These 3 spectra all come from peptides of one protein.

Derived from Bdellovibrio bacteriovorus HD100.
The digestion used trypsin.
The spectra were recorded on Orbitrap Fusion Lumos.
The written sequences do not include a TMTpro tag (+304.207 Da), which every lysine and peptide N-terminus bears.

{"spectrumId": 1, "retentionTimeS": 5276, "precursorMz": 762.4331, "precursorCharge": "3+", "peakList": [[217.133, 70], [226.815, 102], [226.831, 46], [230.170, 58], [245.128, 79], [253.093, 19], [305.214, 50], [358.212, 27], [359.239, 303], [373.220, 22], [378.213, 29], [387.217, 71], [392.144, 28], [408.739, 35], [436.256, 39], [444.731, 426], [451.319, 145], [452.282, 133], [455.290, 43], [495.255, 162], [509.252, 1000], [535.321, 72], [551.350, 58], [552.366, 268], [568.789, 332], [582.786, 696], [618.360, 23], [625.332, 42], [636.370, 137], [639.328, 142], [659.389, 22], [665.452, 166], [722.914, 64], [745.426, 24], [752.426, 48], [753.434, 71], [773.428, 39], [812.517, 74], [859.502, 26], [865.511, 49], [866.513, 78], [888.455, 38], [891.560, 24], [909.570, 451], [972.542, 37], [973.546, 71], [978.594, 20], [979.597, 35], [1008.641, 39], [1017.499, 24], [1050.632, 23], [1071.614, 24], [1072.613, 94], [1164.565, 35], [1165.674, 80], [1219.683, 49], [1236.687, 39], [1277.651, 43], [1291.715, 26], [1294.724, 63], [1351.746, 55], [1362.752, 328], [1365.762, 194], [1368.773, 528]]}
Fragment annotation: 509.252 [b6 2+]; 582.786 [b7 2+]; 909.570 [y5]; 444.731 [b5 2+]; 552.366 [y2]; 665.452 [y3]; 451.319 [y1]; 639.328 [b8 2+]; 636.370 [b3]; 245.128 [int(PF)]; 812.517 [y4]; 535.321 [b2]; 387.217 [b4 2+]; 217.133 [int(PF-CO)]; 305.214 [intact tag]; 1277.651 [b8]; 455.290 [y5 2+]; 1008.641 [y6]; 773.428 [b4]; 436.256 [b1]; 888.455 [b5]; 1164.565 [b7]; 378.213 [b4-H2O 2+]; 392.144 [int(DEF)]; 358.212 [int(PFL)]; 1017.499 [b6]; 891.560 [y5-H2O]; 618.360 [b3-H2O]; 253.093 [int(HD)]
What it could be:
1. MVTHDEFLVPFLTK (0.99)
Likely also present: FVNSILADAIR [z=2] - 359.239 [y3]; 551.350 [b2]; 752.426 [b4]; 865.511 [b5]; 972.542 [y9]; 978.594 [b6]; 1071.614 [y10]

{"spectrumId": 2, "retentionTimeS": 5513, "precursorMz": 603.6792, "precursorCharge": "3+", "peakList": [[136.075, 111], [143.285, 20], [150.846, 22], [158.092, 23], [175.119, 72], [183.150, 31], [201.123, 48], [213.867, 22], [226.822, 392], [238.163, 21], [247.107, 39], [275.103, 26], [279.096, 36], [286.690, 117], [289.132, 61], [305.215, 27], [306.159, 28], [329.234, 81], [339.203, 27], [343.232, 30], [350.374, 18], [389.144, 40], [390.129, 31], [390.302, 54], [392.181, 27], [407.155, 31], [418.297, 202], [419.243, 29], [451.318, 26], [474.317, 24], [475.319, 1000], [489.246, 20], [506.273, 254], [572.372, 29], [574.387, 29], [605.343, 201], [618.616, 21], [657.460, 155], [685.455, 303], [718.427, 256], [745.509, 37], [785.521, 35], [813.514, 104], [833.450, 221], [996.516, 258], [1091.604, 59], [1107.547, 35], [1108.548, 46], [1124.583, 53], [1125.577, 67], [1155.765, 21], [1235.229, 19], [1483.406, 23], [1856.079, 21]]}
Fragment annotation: 475.319 [b2]; 685.455 [b4]; 996.516 [y8]; 718.427 [y6]; 506.273 [y4]; 833.450 [y7]; 418.297 [b1]; 605.343 [y5]; 657.460 [a4]; 136.075 [imm Y]; 813.514 [b5]; 175.119 [y1]; 1125.577 [y9 isotope]; 289.132 [y2-NH3]; 1091.604 [b7]; 390.302 [a1]; 1124.583 [y9]; 201.123 [int(SL)]; 1108.548 [y9-NH3 isotope]; 279.096 [int(YD)]; 785.521 [a5]; 1107.547 [y9-NH3]; 407.155 [int(QYD)]; 572.372 [b3]; 419.243 [y3]; 306.159 [y2]; 339.203 [int(PIQ)]; 392.181 [int(YDL)]; 305.215 [intact tag]; 158.092 [y1-NH3]; 489.246 [y4-NH3]
What it could be:
1. LGPIQYDLVSLMR (0.99)

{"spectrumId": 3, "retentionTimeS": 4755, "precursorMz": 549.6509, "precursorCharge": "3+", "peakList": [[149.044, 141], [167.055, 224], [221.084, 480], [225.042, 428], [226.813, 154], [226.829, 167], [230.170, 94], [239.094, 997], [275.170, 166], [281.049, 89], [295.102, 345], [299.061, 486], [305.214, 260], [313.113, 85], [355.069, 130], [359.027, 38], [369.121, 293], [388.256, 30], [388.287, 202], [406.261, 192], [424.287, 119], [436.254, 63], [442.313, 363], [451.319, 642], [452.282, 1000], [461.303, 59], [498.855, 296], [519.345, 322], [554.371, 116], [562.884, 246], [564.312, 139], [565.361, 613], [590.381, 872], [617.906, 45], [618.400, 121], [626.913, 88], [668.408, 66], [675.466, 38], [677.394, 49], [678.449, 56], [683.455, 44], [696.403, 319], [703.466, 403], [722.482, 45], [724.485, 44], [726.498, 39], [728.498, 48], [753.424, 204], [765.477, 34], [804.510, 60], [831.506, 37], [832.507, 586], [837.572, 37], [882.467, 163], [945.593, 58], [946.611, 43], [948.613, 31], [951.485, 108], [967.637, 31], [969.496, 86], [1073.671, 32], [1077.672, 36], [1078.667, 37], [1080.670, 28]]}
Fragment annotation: 452.282 [b1]; 451.319 [y1]; 565.361 [y2]; 696.403 [b3]; 305.214 [intact tag]; 753.424 [b4]; 882.467 [b5]; 424.287 [a1]; 951.485 [b6-H2O]; 969.496 [b6]; 668.408 [a3]; 678.449 [y3]; 765.477 [y4]
What it could be:
1. FPFGESLNK (0.99)
Likely also present: TIALELQQLKK [z=4] - 519.345 [b2]; 590.381 [b3]; 703.466 [b4]; 832.507 [b5]; 945.593 [b6]

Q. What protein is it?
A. Aminoglycoside phosphotransferase domain-containing protein (Bd0154, Q6MRD4).

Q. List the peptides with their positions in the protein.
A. MVTHDEFLVPFLTK (8-21), FPFGESLNK (172-180), LGPIQYDLVSLMR (227-239).

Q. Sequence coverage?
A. 36 of its 346 residues (10%).